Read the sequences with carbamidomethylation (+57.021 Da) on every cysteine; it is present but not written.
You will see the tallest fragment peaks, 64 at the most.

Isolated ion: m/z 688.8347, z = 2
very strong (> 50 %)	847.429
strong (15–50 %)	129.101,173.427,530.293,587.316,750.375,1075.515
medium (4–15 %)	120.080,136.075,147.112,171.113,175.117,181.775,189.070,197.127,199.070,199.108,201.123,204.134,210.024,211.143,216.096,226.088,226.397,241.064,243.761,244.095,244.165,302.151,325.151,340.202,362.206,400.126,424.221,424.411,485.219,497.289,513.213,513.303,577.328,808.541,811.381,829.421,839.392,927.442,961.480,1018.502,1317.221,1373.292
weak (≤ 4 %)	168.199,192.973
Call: MGLGGNPYGPAGTGK [0.99]
Formula: C59H93N17O19S
Monoisotopic mass: 1375.6554 Da
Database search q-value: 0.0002
Taxon: Homo sapiens
Precursor neutral mass: 1375.655 Da
What each peak is: y1-18 = 129.101, imm. Y = 136.075, y1 = 147.112, GL internal = 171.113, b2 = 189.070, y2 = 204.134, GTG internal = 216.096, b3 = 302.151, y4 = 362.206, y9^2 = 424.221, b6-17 = 513.213, y6 = 530.293, y7 = 587.316, y8 = 750.375, y9-18 = 829.421, y9 = 847.429, y10 = 961.480, y11 = 1018.502, y12 = 1075.515

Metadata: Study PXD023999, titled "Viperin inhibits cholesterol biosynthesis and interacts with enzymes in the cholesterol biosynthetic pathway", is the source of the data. Sample: Homo sapiens. The study asks how the antiviral protein viperin affects cholesterol biosynthesis and which proteins it binds. FLAG-tagged viperin or empty vector was expressed in HEK293T cells, and anti-FLAG immunoprecipitates were analysed by label-free proteomics in triplicate to define the viperin interactome. Experimental condition: strain: HEK293T; material: cells; genotype: 3x-FLAG empty vector; treatment: anti-FLAG pull-down; extract: anti-FLAG immunoprecipitation. Enzymatic digestion was performed using trypsin. Mass spectrometer: Orbitrap Fusion. Fragmentation method: HCD.